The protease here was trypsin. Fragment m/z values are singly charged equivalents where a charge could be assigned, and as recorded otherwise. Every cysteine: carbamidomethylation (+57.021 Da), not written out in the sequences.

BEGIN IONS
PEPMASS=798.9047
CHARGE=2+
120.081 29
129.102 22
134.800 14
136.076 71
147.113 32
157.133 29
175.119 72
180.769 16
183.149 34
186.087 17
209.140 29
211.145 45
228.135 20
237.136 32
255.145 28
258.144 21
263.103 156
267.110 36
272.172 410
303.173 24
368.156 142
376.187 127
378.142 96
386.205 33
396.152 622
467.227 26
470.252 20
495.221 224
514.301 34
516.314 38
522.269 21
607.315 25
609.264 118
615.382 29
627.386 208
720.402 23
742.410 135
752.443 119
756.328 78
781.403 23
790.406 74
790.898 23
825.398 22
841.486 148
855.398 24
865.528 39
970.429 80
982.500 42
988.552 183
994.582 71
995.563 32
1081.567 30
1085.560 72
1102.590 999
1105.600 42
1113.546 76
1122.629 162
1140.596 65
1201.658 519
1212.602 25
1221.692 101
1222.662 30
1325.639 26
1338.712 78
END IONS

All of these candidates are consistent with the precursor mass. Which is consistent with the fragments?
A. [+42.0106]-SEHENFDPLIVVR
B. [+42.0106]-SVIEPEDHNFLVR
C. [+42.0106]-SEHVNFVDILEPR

Best fit: C

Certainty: 99%
Assignments: 175.119 -> y1+, 272.172 -> y2+, 514.301 -> y4+, 627.386 -> y5+, 742.410 -> y6+, 841.486 -> y7+, 988.552 -> y8+, 1102.590 -> y9+, 1201.658 -> y10+, 1338.712 -> y11+, 396.152 -> b3+, 495.221 -> b4+, 609.264 -> b5+, 756.328 -> b6+, 855.398 -> b7+, 970.429 -> b8+, 1325.639 -> b11+, 255.145 -> y2-NH3+, 1085.560 -> y9-NH3+, 378.142 -> b3-H2O+, 368.156 -> a3+, 467.227 -> a4+, 209.140 -> int. HV-CO, 237.136 -> int. HV, 267.110 -> int. EH, 120.081 -> imm(F)